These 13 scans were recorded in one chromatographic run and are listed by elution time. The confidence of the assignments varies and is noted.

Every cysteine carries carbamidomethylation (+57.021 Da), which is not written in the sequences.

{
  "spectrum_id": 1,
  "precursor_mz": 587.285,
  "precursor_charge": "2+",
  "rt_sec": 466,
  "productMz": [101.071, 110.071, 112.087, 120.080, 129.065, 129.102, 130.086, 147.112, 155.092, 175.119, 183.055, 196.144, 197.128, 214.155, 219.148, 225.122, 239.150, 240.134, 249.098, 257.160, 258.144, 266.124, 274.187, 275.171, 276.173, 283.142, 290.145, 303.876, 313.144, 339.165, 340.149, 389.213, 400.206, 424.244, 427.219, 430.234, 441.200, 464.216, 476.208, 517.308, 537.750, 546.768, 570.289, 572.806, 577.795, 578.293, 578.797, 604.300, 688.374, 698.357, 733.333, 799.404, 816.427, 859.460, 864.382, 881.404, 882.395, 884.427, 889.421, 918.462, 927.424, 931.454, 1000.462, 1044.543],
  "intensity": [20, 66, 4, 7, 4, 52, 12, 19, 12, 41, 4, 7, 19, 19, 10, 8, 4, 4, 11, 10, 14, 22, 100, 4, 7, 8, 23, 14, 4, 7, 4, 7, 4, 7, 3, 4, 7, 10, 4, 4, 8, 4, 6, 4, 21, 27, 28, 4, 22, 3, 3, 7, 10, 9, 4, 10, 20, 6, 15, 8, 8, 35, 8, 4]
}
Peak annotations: y_1 = 175.119 | y_2 = 290.145 | y_4 = 476.208 | y_5 = 604.300 | y_8 = 927.424 | y_8 2+ = 464.216 | y_9 2+ = 537.750 | b_6 = 698.357 | b_8 = 884.427 | a_2 = 219.148 | Imm-H = 110.071 | Imm-R-NH3 = 112.087 | Imm-F = 120.080
Possible sequences:
* VFGEHKAN(+0.98)DR	secure, 98%
PTMs: deamidation on N8
Explained intensity: 22%
Protein: Methylmalonyl-CoA mutase, mitochondrial (MMUT, P22033)

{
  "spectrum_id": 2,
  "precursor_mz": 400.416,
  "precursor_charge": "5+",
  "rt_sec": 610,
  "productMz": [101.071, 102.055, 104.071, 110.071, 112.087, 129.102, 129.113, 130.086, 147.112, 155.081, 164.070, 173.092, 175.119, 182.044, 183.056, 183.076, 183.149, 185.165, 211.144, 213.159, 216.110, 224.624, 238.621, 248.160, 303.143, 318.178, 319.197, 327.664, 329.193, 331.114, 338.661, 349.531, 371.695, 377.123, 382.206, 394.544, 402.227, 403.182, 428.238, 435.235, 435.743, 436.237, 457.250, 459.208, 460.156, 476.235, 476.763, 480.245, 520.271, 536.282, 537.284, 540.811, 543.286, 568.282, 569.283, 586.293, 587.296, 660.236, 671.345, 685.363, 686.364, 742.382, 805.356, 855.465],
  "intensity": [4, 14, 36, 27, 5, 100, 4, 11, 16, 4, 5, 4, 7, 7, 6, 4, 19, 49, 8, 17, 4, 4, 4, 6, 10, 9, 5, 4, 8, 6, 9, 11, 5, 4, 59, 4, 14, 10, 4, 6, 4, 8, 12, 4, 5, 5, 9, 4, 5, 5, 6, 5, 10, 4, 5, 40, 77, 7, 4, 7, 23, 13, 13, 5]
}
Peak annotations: y_1 = 147.112 | y_2 = 248.160 | y_3 = 319.197 | y_5 = 543.286 | y_6 = 671.345 | y_7 = 742.382 | y_7 2+ = 371.695 | y_8 = 855.465 | y_8 2+ = 428.238 | y_9 2+ = 476.763 | y_9 3+ = 318.178 | y_10 2+ = 540.811 | b_4 = 476.235 | b_4 2+ = 238.621 | b_5 2+ = 303.143 | b_6 2+ = 338.661 | b_7 = 805.356 | b_7 2+ = 403.182 | y_1-H2O = 129.102 | y_1-NH3 = 130.086 | y_6-NH3 2+ = 327.664 | b_4-NH3 = 459.208 | Imm-Q = 101.071 | Imm-E = 102.055 | Imm-H = 110.071
Possible sequences:
* KGH(+15.99)HEAEIKPLAQSHATK	outside chance, 25%
* KGH(+15.99)HEAELKPLAQSHATK	outside chance, 25%
* KGHH(+15.99)EAEIKPLAQSHATK	outside chance, 25%

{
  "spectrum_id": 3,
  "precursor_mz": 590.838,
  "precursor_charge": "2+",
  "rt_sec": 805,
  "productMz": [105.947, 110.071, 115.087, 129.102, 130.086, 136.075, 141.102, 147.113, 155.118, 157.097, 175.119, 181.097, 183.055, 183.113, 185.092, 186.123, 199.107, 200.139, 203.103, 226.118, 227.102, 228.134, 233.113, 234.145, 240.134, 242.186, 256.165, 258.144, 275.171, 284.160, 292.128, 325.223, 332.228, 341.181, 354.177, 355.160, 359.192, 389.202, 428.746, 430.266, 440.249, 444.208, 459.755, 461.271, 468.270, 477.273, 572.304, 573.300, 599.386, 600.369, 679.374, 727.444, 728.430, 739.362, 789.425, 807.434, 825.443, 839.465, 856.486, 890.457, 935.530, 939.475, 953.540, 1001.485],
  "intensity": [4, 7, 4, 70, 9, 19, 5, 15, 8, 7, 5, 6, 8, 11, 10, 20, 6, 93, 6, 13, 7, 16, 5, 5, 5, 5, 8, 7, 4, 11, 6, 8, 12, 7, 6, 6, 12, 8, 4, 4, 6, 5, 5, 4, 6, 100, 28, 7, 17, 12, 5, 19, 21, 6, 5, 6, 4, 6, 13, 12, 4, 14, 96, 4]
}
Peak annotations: y_1 = 147.113 | y_2 = 275.171 | y_5 = 599.386 | y_7 = 727.444 | y_8 = 856.486 | y_8 2+ = 428.746 | y_9 = 953.540 | y_9 2+ = 477.273 | b_2 = 228.134 | y_1-H2O = 129.102 | y_1-NH3 = 130.086 | y_2-NH3 = 258.144 | y_8-NH3 = 839.465 | a_2 = 200.139 | internal PQ(+0.98)-CO = 199.107 | internal GAP = 226.118 | internal PQ(+0.98) = 227.102 | internal PVK = 325.223 | internal PQ(+0.98)GA = 355.160
Possible sequences:
* NIPQ(+0.98)GAPVKQK	favoured, 70%
* NIPQGAPVKQ(+0.98)K	outside chance, 15%
Localization is not certain.
Protein: NAD(P) transhydrogenase, mitochondrial (NNT, Q13423)

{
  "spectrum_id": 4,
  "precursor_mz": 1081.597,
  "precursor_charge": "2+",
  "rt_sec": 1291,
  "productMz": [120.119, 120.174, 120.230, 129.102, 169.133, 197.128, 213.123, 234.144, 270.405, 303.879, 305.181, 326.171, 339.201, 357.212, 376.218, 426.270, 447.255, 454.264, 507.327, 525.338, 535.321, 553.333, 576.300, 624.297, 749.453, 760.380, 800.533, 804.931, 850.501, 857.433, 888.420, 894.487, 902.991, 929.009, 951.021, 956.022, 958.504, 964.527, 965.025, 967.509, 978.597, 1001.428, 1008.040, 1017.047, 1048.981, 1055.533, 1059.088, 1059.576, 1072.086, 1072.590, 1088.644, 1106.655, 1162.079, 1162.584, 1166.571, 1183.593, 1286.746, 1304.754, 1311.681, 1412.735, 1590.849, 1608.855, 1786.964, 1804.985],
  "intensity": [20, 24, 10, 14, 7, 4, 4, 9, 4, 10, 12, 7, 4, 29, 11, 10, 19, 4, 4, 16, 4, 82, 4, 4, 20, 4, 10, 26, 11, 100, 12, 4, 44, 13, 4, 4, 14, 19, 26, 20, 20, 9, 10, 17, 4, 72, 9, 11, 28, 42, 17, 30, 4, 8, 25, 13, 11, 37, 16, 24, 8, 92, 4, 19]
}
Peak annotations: y_2 = 234.144 | y_3 = 305.181 | y_4 = 376.218 | y_5 = 447.255 | y_6 = 576.300 | y_8 = 760.380 | y_9 = 857.433 | y_11 = 1055.533 | y_12 = 1183.593 | y_13 = 1311.681 | y_14 = 1412.735 | y_16 = 1608.855 | y_16 2+ = 804.931 | y_18 = 1804.985 | y_18 2+ = 902.991 | y_19 2+ = 967.509 | y_20 2+ = 1017.047 | b_3 = 357.212 | b_4 = 454.264 | b_5 = 553.333 | b_7 = 749.453 | b_8 = 850.501 | b_9 = 978.597 | b_10 = 1106.655 | b_12 = 1304.754 | b_18 2+ = 929.009 | b_19 2+ = 964.527 | b_20 2+ = 1008.040 | y_1-H2O = 129.102 | y_12-NH3 = 1166.571 | y_16-H2O = 1590.849 | y_18-H2O = 1786.964 | y_19-H2O 2+ = 958.504 | b_3-H2O = 339.201 | b_5-H2O = 535.321 | b_10-H2O = 1088.644 | b_12-H2O = 1286.746 | a_4 = 426.270 | a_5 = 525.338 | parent-H2O 2+ = 1072.086 | parent-NH3 2+ = 1072.590 | internal PV-CO = 169.133 | internal PV = 197.128 | internal VEP = 326.171 | b_19 2+ iso1 = 965.025
Possible sequences:
* KVEPVPVTKQPTPPSEAAASK as its M+1 isotope	secure, 99%
PTMs: none
Explained intensity: 86%
Protein: Kinectin (KTN1, Q86UP2)

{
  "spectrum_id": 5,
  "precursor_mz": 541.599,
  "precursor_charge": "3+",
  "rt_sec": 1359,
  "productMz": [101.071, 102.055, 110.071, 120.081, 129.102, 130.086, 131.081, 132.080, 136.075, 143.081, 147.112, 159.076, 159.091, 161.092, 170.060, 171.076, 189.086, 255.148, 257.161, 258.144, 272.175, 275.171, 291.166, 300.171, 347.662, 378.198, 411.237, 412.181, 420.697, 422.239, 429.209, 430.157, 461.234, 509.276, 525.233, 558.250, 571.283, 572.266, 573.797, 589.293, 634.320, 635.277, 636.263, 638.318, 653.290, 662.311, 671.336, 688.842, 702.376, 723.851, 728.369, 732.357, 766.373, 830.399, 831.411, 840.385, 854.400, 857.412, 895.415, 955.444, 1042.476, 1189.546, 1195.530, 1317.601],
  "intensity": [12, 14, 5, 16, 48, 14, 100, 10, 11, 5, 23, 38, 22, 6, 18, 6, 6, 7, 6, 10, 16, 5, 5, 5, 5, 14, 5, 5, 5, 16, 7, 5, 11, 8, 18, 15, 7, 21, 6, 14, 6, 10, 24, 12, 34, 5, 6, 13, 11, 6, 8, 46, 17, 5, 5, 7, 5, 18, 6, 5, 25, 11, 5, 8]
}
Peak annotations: y_1 = 147.112 | y_3 = 291.166 | y_4 = 378.198 | y_5 = 525.233 | y_6 = 653.290 | y_7 = 766.373 | y_8 = 895.415 | y_11 = 1195.530 | y_12 2+ = 662.311 | b_2 = 300.171 | b_6 = 728.369 | b_7 = 857.412 | b_7 2+ = 429.209 | y_1-H2O = 129.102 | y_1-NH3 = 130.086 | y_5-CH4SO = 461.234 | y_6-CH4SO = 589.293 | y_6-H2O = 635.277 | y_6-NH3 = 636.263 | y_7-CH4SO = 702.376 | b_3-NH3 = 411.237 | b_7-NH3 = 840.385 | b_7-NH3 2+ = 420.697 | a_2 = 272.175 | internal N(+0.98)GQE = 430.157 | Imm-Q = 101.071 | Imm-E = 102.055 | Imm-W = 159.091
Possible sequences:
* WLKN(+0.98)GQEIQM(+15.99)SGSK	probable, 90%
* WLKNGQ(+0.98)EIQM(+15.99)SGSK	outside chance, 5%
Localization is not certain.
PTMs: deamidation on N4 and oxidation on M10
Explained intensity: 44%
Protein: Myosin-binding protein C, cardiac-type (MYBPC3, Q14896)

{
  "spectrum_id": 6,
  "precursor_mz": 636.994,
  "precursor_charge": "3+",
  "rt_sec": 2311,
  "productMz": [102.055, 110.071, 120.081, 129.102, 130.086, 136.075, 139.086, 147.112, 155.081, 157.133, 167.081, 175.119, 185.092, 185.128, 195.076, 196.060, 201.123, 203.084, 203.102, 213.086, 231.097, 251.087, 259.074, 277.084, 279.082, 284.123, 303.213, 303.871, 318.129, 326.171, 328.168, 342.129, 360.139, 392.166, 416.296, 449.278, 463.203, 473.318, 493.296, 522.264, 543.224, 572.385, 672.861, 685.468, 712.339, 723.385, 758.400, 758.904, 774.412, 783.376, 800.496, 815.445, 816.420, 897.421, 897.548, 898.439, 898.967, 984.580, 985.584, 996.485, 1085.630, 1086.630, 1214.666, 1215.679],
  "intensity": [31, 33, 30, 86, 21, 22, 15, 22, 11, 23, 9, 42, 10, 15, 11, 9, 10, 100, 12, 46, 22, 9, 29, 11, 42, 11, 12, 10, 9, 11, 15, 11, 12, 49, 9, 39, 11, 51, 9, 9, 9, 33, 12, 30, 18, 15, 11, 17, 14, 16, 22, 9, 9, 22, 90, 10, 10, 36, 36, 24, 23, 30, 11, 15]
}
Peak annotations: y_1 = 175.119 | y_2 = 303.213 | y_3 = 416.296 | y_4 = 473.318 | y_5 = 572.385 | y_6 = 685.468 | y_7 = 800.496 | y_8 = 897.548 | y_8 2+ = 449.278 | y_9 = 984.580 | y_10 = 1085.630 | y_11 = 1214.666 | y_14 2+ = 758.400 | b_2 = 279.082 | b_3 = 392.166 | b_4 = 463.203 | b_3-CH4SO = 328.168 | a_2 = 251.087 | internal ETS = 318.129 | internal PDL = 326.171 | internal TEE-H2O = 342.129 | internal TEE = 360.139 | Imm-E = 102.055 | y_14 2+ iso1 = 758.904 | y_9 iso1 = 985.584 | y_10 iso1 = 1086.630 | y_11 iso1 = 1215.679
Possible sequences:
* M(+15.99)MLATEETSPDLVGIKR as its M+2 isotope	favoured, 70%
* MM(+15.99)LATEETSPDLVGIKR as its M+2 isotope	outside chance, 25%
Localization is not certain.
Protein: Dystonin (DST, Q03001)

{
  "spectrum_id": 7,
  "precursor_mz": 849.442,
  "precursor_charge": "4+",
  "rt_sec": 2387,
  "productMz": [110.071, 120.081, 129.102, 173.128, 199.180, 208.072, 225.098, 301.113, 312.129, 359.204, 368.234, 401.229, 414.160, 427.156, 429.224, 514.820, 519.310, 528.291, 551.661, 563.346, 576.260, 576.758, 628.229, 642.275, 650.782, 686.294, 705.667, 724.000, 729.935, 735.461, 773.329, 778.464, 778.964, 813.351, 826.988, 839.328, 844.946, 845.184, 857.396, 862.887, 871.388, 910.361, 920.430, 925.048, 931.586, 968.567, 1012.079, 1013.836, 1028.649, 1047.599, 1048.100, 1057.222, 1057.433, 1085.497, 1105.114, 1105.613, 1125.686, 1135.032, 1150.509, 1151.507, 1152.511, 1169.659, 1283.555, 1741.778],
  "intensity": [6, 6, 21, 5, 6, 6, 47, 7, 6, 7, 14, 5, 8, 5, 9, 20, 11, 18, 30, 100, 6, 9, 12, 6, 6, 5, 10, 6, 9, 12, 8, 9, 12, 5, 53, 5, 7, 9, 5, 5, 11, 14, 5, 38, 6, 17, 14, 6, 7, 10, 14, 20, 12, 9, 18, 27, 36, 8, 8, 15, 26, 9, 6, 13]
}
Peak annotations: y_6 = 735.461 | y_6 2+ = 368.234 | y_8 = 931.586 | y_9 2+ = 514.820 | y_10 = 1125.686 | y_10 2+ = 563.346 | y_13 2+ = 729.935 | y_14 2+ = 778.464 | y_14 3+ = 519.310 | y_15 2+ = 826.988 | y_15 3+ = 551.661 | y_17 2+ = 925.048 | y_18 2+ = 968.567 | y_19 2+ = 1012.079 | y_20 2+ = 1047.599 | y_21 2+ = 1105.114 | y_30 3+ = 1057.222 | b_2 = 225.098 | b_3 = 312.129 | b_4 = 427.156 | b_6 = 628.229 | b_8 = 839.328 | b_9 = 910.361 | b_10 = 1057.433 | b_12 2+ = 650.782 | b_13 2+ = 686.294 | b_15 2+ = 773.329 | b_17 = 1741.778 | b_17 2+ = 871.388 | b_21 2+ = 1085.497 | b_21 3+ = 724.000 | b_22 2+ = 1135.032 | internal DNSP = 414.160 | internal PPPH = 429.224 | internal PPPHV = 528.291 | Imm-H = 110.071 | Imm-F = 120.081 | y_14 2+ iso1 = 778.964 | y_20 2+ iso1 = 1048.100 | y_21 2+ iso1 = 1105.613
Possible sequences:
* SHSDNSPNAFKDASSPVPPPHVPPPVPPLRPR as its M+1 isotope	secure, 99%
PTMs: none
Explained intensity: 77%
Protein: Sorbin and SH3 domain-containing protein 2 (SORBS2, O94875)

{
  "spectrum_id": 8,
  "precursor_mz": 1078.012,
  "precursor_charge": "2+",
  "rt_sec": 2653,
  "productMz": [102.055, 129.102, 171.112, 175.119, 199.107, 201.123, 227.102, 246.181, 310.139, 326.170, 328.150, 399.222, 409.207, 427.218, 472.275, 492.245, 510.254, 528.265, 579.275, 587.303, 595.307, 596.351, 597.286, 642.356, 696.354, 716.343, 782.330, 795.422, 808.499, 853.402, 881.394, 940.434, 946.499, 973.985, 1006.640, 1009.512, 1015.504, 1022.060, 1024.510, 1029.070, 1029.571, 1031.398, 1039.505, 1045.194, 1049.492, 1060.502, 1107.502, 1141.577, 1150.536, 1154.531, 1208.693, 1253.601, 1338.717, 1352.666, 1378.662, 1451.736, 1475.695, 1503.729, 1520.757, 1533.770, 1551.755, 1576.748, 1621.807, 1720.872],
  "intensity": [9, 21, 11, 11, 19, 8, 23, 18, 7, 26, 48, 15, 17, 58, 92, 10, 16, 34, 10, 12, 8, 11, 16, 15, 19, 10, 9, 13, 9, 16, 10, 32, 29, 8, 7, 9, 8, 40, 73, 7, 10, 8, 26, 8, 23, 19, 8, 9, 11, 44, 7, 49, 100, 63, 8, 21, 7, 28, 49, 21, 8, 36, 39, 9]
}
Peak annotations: nothing assigned
Possible sequences: no reliable match

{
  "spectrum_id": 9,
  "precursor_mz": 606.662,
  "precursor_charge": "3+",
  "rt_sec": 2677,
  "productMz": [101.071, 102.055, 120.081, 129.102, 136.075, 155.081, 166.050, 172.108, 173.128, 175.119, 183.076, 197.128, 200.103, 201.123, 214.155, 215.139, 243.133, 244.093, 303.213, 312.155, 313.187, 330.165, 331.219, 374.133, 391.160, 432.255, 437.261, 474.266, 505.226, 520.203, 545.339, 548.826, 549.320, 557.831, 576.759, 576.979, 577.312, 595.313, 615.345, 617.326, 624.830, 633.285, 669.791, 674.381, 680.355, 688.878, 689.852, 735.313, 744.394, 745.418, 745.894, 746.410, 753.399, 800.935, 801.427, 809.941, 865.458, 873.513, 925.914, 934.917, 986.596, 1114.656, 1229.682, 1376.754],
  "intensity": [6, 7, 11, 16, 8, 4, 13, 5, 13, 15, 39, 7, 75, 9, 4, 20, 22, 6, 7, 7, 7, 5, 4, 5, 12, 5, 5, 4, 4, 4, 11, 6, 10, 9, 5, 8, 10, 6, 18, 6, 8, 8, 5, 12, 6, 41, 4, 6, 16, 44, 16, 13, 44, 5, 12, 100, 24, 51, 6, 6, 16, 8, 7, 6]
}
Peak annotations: y_2 = 303.213 | y_3 = 432.255 | y_4 = 545.339 | y_5 = 674.381 | y_6 = 745.418 | y_7 = 873.513 | y_7 2+ = 437.261 | y_8 = 986.596 | y_9 = 1114.656 | y_9 2+ = 557.831 | y_10 = 1229.682 | y_10 2+ = 615.345 | y_11 = 1376.754 | y_11 2+ = 688.878 | y_12 2+ = 753.399 | y_13 2+ = 809.941 | b_2 = 200.103 | b_3 = 313.187 | y_1-H2O = 129.102 | y_9-H2O 2+ = 548.826 | y_9-NH3 2+ = 549.320 | y_12-H2O 2+ = 744.394 | y_13-H2O 2+ = 800.935 | y_13-NH3 2+ = 801.427 | y_14-NH3 2+ = 865.458 | b_2-NH3 = 183.076 | a_2 = 172.108 | internal LE-CO = 215.139 | internal LE = 243.133 | internal N(+0.98)Q = 244.093 | internal FN(+0.98)Q = 391.160 | internal LEFN(+0.98) = 505.226 | internal EFN(+0.98)Q = 520.203 | Imm-Q = 101.071 | Imm-E = 102.055 | Imm-F = 120.081
Possible sequences:
* AQLEFN(+0.98)QIKAEIERK	secure, 99%
PTMs: deamidation on N6
Explained intensity: 77%

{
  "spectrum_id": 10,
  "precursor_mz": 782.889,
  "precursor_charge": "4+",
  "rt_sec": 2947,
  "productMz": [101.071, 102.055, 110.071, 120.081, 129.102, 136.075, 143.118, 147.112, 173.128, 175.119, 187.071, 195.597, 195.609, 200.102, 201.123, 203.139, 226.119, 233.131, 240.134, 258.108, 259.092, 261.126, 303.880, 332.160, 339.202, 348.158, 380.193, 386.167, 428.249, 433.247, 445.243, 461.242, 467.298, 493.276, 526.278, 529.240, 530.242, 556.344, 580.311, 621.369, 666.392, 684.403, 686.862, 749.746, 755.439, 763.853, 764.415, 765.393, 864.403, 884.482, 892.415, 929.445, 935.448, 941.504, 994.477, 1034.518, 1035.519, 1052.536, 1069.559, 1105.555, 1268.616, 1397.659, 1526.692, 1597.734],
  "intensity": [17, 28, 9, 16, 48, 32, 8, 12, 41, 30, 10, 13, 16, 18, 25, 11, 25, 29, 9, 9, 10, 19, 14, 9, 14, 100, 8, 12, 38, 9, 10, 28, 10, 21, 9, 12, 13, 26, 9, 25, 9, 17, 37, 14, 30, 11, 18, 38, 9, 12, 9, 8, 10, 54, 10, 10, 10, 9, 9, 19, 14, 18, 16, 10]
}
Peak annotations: y_2 = 203.139 | y_4 = 428.249 | y_5 = 556.344 | y_6 = 684.403 | y_7 = 755.439 | y_8 = 884.482 | y_9 = 941.504 | y_10 = 1069.559 | b_2 = 201.123 | b_3 = 348.158 | b_4 = 461.242 | b_16 2+ = 929.445 | y_10-NH3 = 1052.536 | y_10-H2O 2+ = 526.278 | a_2 = 173.128 | a_4 = 433.247 | internal GEA = 258.108 | internal PQL = 339.202 | internal PGPQ = 380.193 | internal EAQG = 386.167 | internal PQLK = 467.298 | internal PGPQL = 493.276 | internal PGPQLK = 621.369 | Imm-Q = 101.071 | Imm-E = 102.055 | Imm-Y = 136.075
Possible sequences:
* TVM(+15.99)IPGPQLKPEEEYEEAQGEAQKPQLA as its M+2 isotope	probable, 90%
PTMs: oxidation on M3
Explained intensity: 50%
Protein: Large ribosomal subunit protein mL45 (MRPL45, Q9BRJ2)

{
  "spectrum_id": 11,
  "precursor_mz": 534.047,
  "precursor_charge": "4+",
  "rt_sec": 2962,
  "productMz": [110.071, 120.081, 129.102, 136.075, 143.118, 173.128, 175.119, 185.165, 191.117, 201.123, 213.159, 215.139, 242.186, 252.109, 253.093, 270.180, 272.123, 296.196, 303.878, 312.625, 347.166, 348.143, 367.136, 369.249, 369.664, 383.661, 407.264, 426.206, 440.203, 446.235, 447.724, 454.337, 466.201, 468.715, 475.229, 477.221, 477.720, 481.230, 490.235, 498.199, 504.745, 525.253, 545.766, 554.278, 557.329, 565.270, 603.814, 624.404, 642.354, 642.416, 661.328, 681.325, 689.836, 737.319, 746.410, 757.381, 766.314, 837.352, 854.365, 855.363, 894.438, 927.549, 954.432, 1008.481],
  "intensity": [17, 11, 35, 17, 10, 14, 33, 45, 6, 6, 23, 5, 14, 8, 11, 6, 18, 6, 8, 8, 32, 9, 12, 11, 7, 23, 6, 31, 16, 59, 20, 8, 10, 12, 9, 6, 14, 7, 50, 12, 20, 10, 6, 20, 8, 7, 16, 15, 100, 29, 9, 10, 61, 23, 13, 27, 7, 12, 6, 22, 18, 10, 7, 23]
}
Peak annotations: y_1 = 175.119 | y_3 = 347.166 | y_4 = 446.235 | y_6 = 642.354 | y_7 = 757.381 | y_8 = 894.438 | y_8 2+ = 447.724 | y_9 = 1008.481 | y_9 2+ = 504.745 | y_10 2+ = 554.278 | y_11 2+ = 603.814 | y_12 2+ = 661.328 | y_13 2+ = 689.836 | b_2 = 242.186 | b_4 = 454.337 | b_6 = 642.416 | b_9 = 927.549 | b_14 2+ = 746.410 | y_10-NH3 2+ = 545.766 | y_13-NH3 2+ = 681.325 | b_6-H2O = 624.404 | b_7-H2O 2+ = 369.249 | internal VT-CO = 173.128 | internal LV-CO = 185.165 | internal VT = 201.123 | internal LV = 213.159 | internal NH = 252.109 | internal HD = 253.093 | internal GDV = 272.123 | internal PVV = 296.196 | internal NHD = 367.136 | internal VNHD = 466.201 | Imm-H = 110.071
Possible sequences:
* IKLVTSIGDVVNHDPVVGDR	secure, 99%
PTMs: none
Explained intensity: 64%
Protein: Glycogen phosphorylase, brain form (PYGB, P11216)

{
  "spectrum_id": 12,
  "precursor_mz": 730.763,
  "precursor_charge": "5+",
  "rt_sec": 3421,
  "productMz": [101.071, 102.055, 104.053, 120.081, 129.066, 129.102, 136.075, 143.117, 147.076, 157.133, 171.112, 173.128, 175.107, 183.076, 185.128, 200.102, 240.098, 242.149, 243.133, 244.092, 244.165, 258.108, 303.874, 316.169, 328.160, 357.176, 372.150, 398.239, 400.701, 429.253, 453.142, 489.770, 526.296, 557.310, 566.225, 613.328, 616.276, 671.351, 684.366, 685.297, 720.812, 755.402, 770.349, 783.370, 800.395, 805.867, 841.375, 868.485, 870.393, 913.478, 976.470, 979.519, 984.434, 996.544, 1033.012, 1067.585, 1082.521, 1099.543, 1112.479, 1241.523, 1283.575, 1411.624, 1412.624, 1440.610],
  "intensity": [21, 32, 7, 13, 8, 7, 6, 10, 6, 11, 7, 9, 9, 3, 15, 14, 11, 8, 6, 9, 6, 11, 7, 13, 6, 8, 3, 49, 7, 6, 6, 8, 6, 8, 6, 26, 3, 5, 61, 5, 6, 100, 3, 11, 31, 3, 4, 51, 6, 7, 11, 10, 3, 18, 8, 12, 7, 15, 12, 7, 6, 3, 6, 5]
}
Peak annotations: y_2 = 244.165 | y_4 = 398.239 | y_5 = 526.296 | y_6 = 613.328 | y_7 = 684.366 | y_8 = 755.402 | y_9 = 868.485 | y_10 = 996.544 | y_11 = 1067.585 | b_2 = 185.128 | b_3 = 316.169 | b_4 = 429.253 | b_5 = 557.310 | b_6 = 671.351 | b_7 = 800.395 | b_8 = 913.478 | b_10 = 1099.543 | y_1-H2O = 129.102 | y_10-NH3 = 979.519 | y_10-H2O 2+ = 489.770 | b_7-NH3 = 783.370 | b_10-NH3 = 1082.521 | a_2 = 157.133 | internal GL-CO = 143.117 | internal GL = 171.112 | internal QA = 200.102 | internal EQ-H2O = 240.098 | internal LQ = 242.149 | internal EL = 243.133 | internal NE = 244.092 | internal EQ = 258.108 | internal QAQ = 328.160 | internal NEL = 357.176 | internal QNE = 372.150 | Imm-Q = 101.071 | Imm-E = 102.055 | Imm-M = 104.053 | Imm-F = 120.081
Possible sequences:
* LAMLQNELEGLGDIFHPMNAEEQAQLAASQPGPK as its M+2 isotope	secure, 98%
PTMs: none
Explained intensity: 80%
Protein: Perilipin-4 (PLIN4, Q96Q06)

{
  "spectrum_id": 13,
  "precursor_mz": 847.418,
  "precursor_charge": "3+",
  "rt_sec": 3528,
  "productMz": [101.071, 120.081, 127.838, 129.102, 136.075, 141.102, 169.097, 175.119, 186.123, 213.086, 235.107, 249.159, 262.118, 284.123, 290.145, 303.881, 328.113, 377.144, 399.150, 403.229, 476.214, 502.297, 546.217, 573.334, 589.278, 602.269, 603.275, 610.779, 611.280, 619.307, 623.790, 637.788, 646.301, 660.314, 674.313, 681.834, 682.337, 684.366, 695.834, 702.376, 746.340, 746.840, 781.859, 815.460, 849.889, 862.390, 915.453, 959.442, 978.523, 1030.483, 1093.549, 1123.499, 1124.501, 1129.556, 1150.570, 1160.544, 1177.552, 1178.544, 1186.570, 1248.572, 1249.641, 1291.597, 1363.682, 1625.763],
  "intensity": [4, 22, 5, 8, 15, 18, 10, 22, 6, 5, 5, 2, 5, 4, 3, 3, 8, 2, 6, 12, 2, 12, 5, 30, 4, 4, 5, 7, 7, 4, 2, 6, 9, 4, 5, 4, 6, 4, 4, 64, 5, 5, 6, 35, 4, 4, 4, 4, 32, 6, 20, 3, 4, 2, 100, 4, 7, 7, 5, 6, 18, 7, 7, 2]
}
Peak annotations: y_1 = 175.119 | y_2 = 290.145 | y_3 = 403.229 | y_4 = 502.297 | y_5 = 573.334 | y_6 = 702.376 | y_7 = 815.460 | y_8 = 978.523 | y_9 = 1093.549 | y_10 = 1150.570 | y_11 = 1249.641 | y_12 = 1363.682 | y_14 = 1625.763 | y_20 2+ = 1186.570 | b_2 = 169.097 | b_3 = 284.123 | b_4 = 399.150 | b_5 = 546.217 | b_6 = 674.313 | b_8 = 915.453 | b_9 = 1030.483 | b_10 = 1177.552 | b_10 2+ = 589.278 | b_11 = 1291.597 | b_11 2+ = 646.301 | b_12 2+ = 695.834 | b_14 2+ = 781.859 | y_6-H2O = 684.366 | b_11-NH3 2+ = 637.788 | a_2 = 141.102 | internal PN(+0.98) = 213.086 | internal FN = 262.118 | internal PN(+0.98)D = 328.113 | internal DFN = 377.144 | internal DFNV = 476.214 | internal PN(+0.98)DFK = 603.275 | Imm-Q = 101.071 | Imm-F = 120.081 | Imm-Y = 136.075
Possible sequences:
* APN(+0.98)DFKLQDFNVGDYIEAVLDR	secure, 98%
PTMs: deamidation on N3
Explained intensity: 82%
Protein: Glycogen phosphorylase, brain form (PYGB, P11216)

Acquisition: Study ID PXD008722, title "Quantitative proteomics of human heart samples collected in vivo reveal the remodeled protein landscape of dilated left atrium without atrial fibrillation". This one is from Homo sapiens. Sample conditions: material: right atrium biopsy; clinical group: mitral valve regurgitation; fraction: 3. Digestion protease: trypsin. Fragment spectra were generated by HCD and measured on Q Exactive.